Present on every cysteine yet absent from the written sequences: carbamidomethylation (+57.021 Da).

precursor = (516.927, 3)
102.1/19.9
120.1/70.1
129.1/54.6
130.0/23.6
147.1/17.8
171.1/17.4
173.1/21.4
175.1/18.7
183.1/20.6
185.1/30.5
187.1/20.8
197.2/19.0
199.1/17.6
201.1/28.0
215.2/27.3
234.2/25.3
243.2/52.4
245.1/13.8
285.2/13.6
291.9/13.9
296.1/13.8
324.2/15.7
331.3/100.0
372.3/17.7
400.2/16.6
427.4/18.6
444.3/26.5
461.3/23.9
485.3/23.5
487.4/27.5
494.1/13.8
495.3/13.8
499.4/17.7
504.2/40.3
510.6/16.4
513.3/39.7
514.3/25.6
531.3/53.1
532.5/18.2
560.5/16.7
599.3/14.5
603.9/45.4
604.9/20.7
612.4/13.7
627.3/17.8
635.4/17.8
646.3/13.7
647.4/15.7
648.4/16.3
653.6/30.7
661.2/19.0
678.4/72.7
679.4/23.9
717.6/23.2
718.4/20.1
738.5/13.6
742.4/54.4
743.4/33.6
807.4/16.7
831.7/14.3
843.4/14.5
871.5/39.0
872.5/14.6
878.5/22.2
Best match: GREGLNDEFSLPSK
Est. probability: 99%
Competing matches: none found
Share of listed intensity explained: 48%
Bond coverage: 11 of 13
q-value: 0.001
Neutral mass: 1547.759 Da
Peak identities:
imm(F)	120.1
y1-H2O	129.1
y1	147.1
b2-NH3	197.2
y2	234.2
y3	331.3
b4	400.2
b8-H2O++ or y4-NH3	427.4
y4	444.3
b5	513.3
y5	531.3
y5 iso1	532.5
a6	599.3
y11++	603.9
b6	627.3
y6	678.4
y6 iso1	679.4
b7	742.4
b7 iso1	743.4
y7	807.4
b8	871.5
b8 iso1	872.5

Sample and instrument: The sample material stems from Toxoplasma gondii. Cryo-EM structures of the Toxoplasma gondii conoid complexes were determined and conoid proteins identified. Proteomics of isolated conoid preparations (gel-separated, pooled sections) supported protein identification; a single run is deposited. Digestion of the proteins employed trypsin. The instrument was Orbitrap Eclipse. MS2 resolution: low (0.5 m/z tolerance).